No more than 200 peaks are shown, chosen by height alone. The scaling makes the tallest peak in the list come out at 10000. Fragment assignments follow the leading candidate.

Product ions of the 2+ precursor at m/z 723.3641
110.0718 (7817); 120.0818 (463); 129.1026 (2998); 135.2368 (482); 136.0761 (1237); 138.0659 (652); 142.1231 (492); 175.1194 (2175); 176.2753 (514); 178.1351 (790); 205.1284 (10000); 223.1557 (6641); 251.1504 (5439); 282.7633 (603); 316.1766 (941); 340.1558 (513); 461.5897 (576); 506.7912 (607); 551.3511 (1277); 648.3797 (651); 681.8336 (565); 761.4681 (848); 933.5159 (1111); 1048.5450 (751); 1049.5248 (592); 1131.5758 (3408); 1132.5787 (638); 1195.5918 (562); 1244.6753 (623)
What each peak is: 175.1194 is y1, 648.3797 is y5, 761.4681 is y6, 933.5159 is y8, 1048.5450 is y9, 251.1504 is b2, 1131.5758 is y10-CH4SO, 223.1557 is a2, 110.0718 is imm(H), 120.0818 is imm(F), 1132.5787 is y10-CH4SO 13C
Ranked matches:
1) HLM(ox)DGDIVLFNR | 0.99
Elemental formula: C63H100N18O19S
Mass error: +0.3 ppm
Measured neutral mass: 1444.714 Da
Order taken from the database: H1-L2, G5-D6, V8-N11

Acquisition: Sample origin: Pyrococcus furiosus. Sample details: material: His-tag affinity eluate from cell lysate; genotype: His-tagged rpoD (RNA polymerase subunit D); treatment: pulldown bait: His-tagged RNA polymerase; time: 12 hours growth; medium: half-strength SME with yeast extract, peptone, pyruvate; setting: 95 °C, anaerobic. Enzymatic digestion was performed using trypsin. The mass spectrometer used for acquisition was Q Exactive HF.